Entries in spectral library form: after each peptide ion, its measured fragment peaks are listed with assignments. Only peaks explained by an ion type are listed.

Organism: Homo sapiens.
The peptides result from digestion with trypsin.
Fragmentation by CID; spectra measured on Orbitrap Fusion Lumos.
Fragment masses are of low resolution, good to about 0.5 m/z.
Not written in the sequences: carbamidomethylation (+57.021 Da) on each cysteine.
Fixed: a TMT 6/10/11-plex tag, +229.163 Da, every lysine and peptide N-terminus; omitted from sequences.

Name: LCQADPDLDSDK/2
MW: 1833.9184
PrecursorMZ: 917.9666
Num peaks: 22
376.3 18 y1
503.3 2 b2
560.4 2 y3-H2O
578.4 21 y3
603.5 2 a3
674.5 2 a4
702.4 6 b4
806.6 18 y5
817.5 100 b5
818.4 5 b5 13C
909.2 7 parent-H2O 2+
1000.6 3 y7-H2O
1018.6 86 y7
1019.6 6 y7 13C
1029.6 18 b7
1133.7 14 y8
1142.5 3 b8
1204.6 4 y9
1257.7 21 b9
1258.5 3 b9 13C
1459.8 19 b11
1492.8 6 y11
ID confidence: near certain

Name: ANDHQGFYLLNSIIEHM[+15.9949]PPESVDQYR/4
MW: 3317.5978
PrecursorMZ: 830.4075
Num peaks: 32
334.2 10 b4 2+
398.3 30 b2-NH3 or b5 2+
426.8 38 b6 2+
466.3 13 y3
500.5 40 b7 2+
530.3 24 b3
546.0 39 y9 2+
582.0 75 b8 2+
638.6 67 b9 2+
667.4 30 b4
668.4 11 b4 13C
680.4 9 y5
695.0 54 b10 2+ or b16 3+
744.0 100 b17 3+
752.0 18 b11 2+
767.3 15 y6
768.2 9 y6 13C
795.3 10 b5 or b12 2+
865.9 9 y14 2+
966.3 48 y16 2+
972.9 14 b15 2+
993.5 9 y8
1022.9 53 y17 2+
1041.7 10 b16 2+
1079.4 38 y18 2+
1090.6 91 y9
1091.6 54 y9 13C
1115.4 19 b17 2+
1161.1 58 y19 2+
1234.5 12 y20 2+
1237.7 9 y10
1263.1 59 y21 2+
ID confidence: near certain

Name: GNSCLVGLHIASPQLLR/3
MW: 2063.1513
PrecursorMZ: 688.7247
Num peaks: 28
459.4 8 b7 2+
515.9 4 b8 2+
517.9 31 y9 2+
575.5 9 b9-H2O 2+
584.5 98 b9 2+
603.0 8 y11 2+
626.6 25 y5
640.9 56 b10 2+
648.5 8 b4
676.5 28 b11 2+
711.0 8 b12-H2O 2+
713.5 31 y6
720.0 10 b12 2+
761.5 14 b5
766.6 3 y7-H2O
784.6 100 y7
785.6 11 y7 13C
860.5 15 b6
889.1 6 b15 2+
897.7 53 y8
898.7 7 y8 13C
917.6 25 b7
918.5 2 b7 13C
945.6 6 b16 2+
1030.7 56 b8
1031.6 5 b8 13C
1034.8 21 y9
1204.8 10 y11
ID confidence: near certain

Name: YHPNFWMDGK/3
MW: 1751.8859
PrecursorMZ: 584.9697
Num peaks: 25
371.2 41 b4 2+
376.4 10 y1
393.3 3 b1
433.4 57 y2
434.4 3 y2 13C
444.8 92 b5 2+
507.1 5 y6 2+
530.4 75 b2
537.9 98 b6 2+
548.4 100 y3
549.4 7 y3 13C
579.3 24 parent-H2O 3+
603.4 67 b7 2+
612.4 58 y8 2+
660.9 54 b8 2+
679.5 91 y4
680.4 8 y4 13C
689.4 8 b9 2+
741.4 8 b4
865.6 36 y5
866.5 3 y5 13C
888.5 12 b5
1012.6 14 y6
1013.7 2 y6 13C
1074.5 2 b6
ID confidence: near certain